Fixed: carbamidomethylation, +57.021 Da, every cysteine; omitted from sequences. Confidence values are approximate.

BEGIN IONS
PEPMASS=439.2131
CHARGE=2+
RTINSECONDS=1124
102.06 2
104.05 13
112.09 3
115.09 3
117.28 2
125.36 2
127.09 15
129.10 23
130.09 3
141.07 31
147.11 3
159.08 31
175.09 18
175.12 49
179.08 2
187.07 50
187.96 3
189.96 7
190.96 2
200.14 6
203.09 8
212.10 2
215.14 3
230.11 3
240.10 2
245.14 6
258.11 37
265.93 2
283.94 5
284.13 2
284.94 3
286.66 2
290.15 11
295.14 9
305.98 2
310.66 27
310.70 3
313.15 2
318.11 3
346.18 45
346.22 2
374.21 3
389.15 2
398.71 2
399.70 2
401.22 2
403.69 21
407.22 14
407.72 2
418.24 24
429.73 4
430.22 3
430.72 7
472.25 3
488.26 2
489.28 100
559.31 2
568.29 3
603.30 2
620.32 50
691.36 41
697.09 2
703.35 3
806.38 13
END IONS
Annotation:
- y1+ +R, 175.12
- y2+ +D, 290.15
- y3+ +K, 418.24
- y4+ +A, 489.28
- y4++, 245.14
- y5+ +M, 620.32
- y5++, 310.66
- y6+ +A, 691.36
- y6++, 346.18
- y7+ +D, 806.38
- y7++, 403.69
- b2+ +AD, 187.07
- b3+ +A, 258.11
- b4+ +M, 389.15
- y4-NH3+, 472.25
- y5-NH3+, 603.30
- b3-H2O+, 240.10
- a2+, 159.08
- a3+, 230.11
- int(AM-CO), 175.09
- int(AK), 200.14
- int(AM), 203.09
- int(DAM), 318.11
- imm M, 104.05
- imm R-NH3, 112.09
Peptide call: ADAMAKDR
Chance of being right: 99%
Theoretical neutral mass: 876.4124 Da
Intensity explained: 75%
Source protein: Moesin (MSN, P26038)
Protein positions: 496-503
Protein's organism: Homo sapiens

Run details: Organism(s): Homo sapiens. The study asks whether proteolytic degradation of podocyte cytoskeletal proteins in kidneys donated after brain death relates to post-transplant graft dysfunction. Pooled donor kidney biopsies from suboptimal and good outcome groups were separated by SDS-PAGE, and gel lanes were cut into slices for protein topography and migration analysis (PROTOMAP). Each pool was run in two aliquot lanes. Sample details: run type: fraction series; material: kidney cortex biopsy, pooled; fraction: gel slice 10. The proteins had been digested by trypsin. The data come from Q Exactive HF.